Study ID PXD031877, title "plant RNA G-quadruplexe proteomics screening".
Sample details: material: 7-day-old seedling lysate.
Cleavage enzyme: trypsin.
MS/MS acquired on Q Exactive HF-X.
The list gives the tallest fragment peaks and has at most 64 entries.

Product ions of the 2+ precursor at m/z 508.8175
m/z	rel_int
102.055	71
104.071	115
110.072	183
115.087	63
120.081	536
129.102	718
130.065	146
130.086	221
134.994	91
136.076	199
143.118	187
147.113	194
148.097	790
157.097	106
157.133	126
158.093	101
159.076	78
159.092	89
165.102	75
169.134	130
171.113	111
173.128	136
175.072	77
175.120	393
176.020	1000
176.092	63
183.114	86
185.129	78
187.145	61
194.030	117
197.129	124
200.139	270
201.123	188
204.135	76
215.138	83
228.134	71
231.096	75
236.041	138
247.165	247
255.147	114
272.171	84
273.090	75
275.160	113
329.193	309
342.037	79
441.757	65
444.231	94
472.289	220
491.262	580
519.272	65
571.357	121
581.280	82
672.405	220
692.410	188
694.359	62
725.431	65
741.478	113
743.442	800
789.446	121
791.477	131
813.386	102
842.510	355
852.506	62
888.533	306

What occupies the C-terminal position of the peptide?
Arginine [R].

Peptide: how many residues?
Residue count: 9.

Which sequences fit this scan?
KPVTVFGIR
Conf.: 99%

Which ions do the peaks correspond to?
120.081 F immonium
158.093 y1-NH3
175.120 y1
672.405 b6
692.410 y6
791.477 y7
842.510 b8
888.533 y8

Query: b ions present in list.
b6 and b8.

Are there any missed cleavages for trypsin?
No, none.

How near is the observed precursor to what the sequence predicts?
Computed m/z 508.8162, giving +2.6 ppm error.

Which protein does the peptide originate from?
Glyceraldehyde-3-phosphate dehydrogenase GAPC2, cytosolic (GAPC2, Q9FX54), residues 76 to 84; number of other genes with the same peptide: 5.